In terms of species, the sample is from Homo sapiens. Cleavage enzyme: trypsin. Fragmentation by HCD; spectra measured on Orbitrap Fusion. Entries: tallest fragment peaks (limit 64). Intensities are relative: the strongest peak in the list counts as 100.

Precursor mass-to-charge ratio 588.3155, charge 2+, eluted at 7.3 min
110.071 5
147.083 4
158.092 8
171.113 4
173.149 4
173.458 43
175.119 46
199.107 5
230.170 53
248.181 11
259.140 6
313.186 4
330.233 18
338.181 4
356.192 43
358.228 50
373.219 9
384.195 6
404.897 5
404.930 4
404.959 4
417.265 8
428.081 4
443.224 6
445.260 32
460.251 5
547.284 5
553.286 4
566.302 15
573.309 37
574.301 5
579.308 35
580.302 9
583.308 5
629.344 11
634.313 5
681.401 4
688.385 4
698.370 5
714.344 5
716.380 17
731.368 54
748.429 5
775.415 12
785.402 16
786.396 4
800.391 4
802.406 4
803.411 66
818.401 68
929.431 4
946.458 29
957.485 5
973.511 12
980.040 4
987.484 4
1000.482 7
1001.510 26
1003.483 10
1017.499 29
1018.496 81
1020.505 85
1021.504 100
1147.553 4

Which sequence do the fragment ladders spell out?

Given a precursor m/z of 588.3155 and a charge of 2+, the neutral mass equals 1174.616 Da.

Beginning at water plus a proton (19.018), read the y ions from the C-terminus:
y1 175.119: +156.101 = R
y3 373.219: +198.100 = a gap (could be P + T, in either order)
y4 460.251: +87.032 = S
y5 547.284: +87.033 = S
y6 634.313: +87.029 = S
y7 731.368: +97.055 = P
y8 818.401: +87.033 = S
From the last y ion to the intact peptide (MH+): 357.22 = Q with the terminal +229.16

b ions, from the N-terminus, starting at a proton (1.007):
b1 358.228: +357.221 = Q with the terminal +229.16
b2 445.260: +87.032 = S
b4 629.344: +184.084 = a gap (could be P + S, in either order)
b5 716.380: +87.036 = S
b6 803.411: +87.031 = S
b8 1001.510: +198.099 = a gap (could be P + T, in either order)
From the final b ion to the full peptide (MH+, water subtracted): 156.10 = R

Together the steps give (+229.16)-QSPSSS[198.099 Da]R, with each open stretch written as its mass.

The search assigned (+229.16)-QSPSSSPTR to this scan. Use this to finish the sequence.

198.099 Da is PT, whose residues add up to 198.100.
Total: 1174.615 Da calculated, 1174.616 Da from the precursor.

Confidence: 0.99
What each peak is: 158.09 (y1-NH3) | 171.11 (PT-CO internal) | 175.12 (y1) | 199.11 (PT internal) | 230.17 (intact tag) | 259.14 (y2-NH3) | 330.23 (a1) | 356.19 (y3-NH3) | 358.23 (b1) | 373.22 (y3) | 417.27 (a2) | 443.22 (y4-NH3) | 445.26 (b2) | 460.25 (y4) | 547.28 (y5) | 579.31 (prec-H2O++) | 629.34 (b4) | 634.31 (y6) | 688.39 (a5) | 698.37 (b5-H2O) | 714.34 (y7-NH3) | 716.38 (b5) | 731.37 (y7) | 775.42 (a6) | 785.40 (b6-H2O) | 800.39 (y8-H2O) | 803.41 (b6) | 818.40 (y8) | 973.51 (a8) | 1001.51 (b8)